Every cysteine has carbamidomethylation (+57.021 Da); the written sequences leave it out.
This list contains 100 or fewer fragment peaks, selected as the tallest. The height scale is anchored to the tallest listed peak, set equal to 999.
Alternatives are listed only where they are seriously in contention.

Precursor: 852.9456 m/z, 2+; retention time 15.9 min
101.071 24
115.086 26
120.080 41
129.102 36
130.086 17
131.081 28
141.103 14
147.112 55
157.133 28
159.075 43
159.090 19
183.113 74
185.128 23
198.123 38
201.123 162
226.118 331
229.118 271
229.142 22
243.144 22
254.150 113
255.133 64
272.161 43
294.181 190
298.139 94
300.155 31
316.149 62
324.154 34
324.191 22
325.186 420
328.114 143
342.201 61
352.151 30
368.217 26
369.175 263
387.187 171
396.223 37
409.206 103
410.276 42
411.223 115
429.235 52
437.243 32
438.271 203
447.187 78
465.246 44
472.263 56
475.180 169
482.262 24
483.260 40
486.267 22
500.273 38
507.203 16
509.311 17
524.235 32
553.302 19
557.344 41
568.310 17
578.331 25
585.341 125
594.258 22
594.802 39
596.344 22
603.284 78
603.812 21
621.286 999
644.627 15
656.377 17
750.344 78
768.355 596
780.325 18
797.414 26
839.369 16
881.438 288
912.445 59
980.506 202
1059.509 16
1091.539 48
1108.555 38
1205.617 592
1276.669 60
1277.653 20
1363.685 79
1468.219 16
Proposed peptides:
#1 LDISAPQVIFPDDFK, firm
Elemental formula: C80H121N17O24; Monoisotopic mass: 1703.8770 Da; Precursor mass error: -0.2 ppm; Cleavages seen: 13 of 14; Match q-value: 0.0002; Observed mass: 1703.877 Da
Fragment ions: 147.11 = y1, 294.18 = y2, 409.21 = y3, 524.24 = y4, 621.29 = y5, 768.36 = y6, 881.44 = y7, 980.51 = y8, 1108.56 = y9, 1205.62 = y10, 1363.69 = y12, 229.12 = b2, 342.20 = b3, 429.24 = b4, 500.27 = b5, 129.10 = y1-H2O, 130.09 = y1-NH3, 507.20 = y4-NH3, 750.34 = y6-H2O, 1091.54 = y9-NH3, 594.80 = y10-NH3 2+, 324.19 = b3-H2O, 411.22 = b4-H2O, 482.26 = b5-H2O, 201.12 = a2, 131.08 = int. SA-CO, 159.08 = int. SA, 198.12 = int. PQ-CO, 226.12 = int. PQ, 254.15 = int. ISA-H2O, 272.16 = int. ISA, 298.14 = int. DIS-H2O, 316.15 = int. DIS, 325.19 = int. PQV, 328.11 = int. PDD, 387.19 = int. DISA, 396.22 = int. APQV, 438.27 = int. PQVI, 475.18 = int. FPDD, 585.34 = int. PQVIF, 101.07 = immonium Q, 120.08 = immonium F

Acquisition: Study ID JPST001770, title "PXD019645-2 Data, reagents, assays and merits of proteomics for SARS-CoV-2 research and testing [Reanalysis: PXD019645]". Protease: trypsin. Tandem mass spectra were obtained on Orbitrap Fusion Lumos.